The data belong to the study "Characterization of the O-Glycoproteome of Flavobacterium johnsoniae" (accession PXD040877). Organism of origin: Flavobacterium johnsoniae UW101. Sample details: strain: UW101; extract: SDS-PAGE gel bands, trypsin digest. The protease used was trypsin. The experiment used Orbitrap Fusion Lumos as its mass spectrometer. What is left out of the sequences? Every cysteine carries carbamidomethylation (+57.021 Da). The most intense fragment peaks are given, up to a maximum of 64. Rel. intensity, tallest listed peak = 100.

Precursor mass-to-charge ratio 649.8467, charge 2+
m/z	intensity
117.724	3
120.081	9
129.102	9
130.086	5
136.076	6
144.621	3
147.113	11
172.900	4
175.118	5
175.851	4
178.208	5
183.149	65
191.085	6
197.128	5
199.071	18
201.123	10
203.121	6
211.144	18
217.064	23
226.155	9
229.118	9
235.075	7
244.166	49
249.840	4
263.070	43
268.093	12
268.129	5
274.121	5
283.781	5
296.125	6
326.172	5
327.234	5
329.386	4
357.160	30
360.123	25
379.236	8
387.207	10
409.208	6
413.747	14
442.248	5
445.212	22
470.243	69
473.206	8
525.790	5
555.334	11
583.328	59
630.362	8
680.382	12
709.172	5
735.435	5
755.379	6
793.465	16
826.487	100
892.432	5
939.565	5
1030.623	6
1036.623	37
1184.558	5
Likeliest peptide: M(ox)DPIPVCLIPK (very high)
PTMs: oxidation on M1
Elemental formula: C58H99N13O16S2
Error: +1.1 ppm
Bond coverage: 6 of 10
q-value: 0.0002
Neutral mass: 1297.679 Da
Matched peaks: y1-H2O at 129.102; y1-NH3 at 130.086; y1 at 147.113; b2-CH4SO at 199.071; y2-H2O at 226.155; a2 at 235.075; y2 at 244.166; b2 at 263.070; b3-CH4SO at 296.125; int. DPI at 326.172; int. PVC at 357.160; b3 at 360.123; int. CLI at 387.207; b4-CH4SO at 409.208; y7^2+ at 413.747; a4 at 445.212; int. IPVC at 470.243; b4 at 473.206; int. PVCLI at 583.328; y5 at 630.362; int. PIPVCL at 680.382; y7 at 826.487; y8 at 939.565; y9 at 1036.623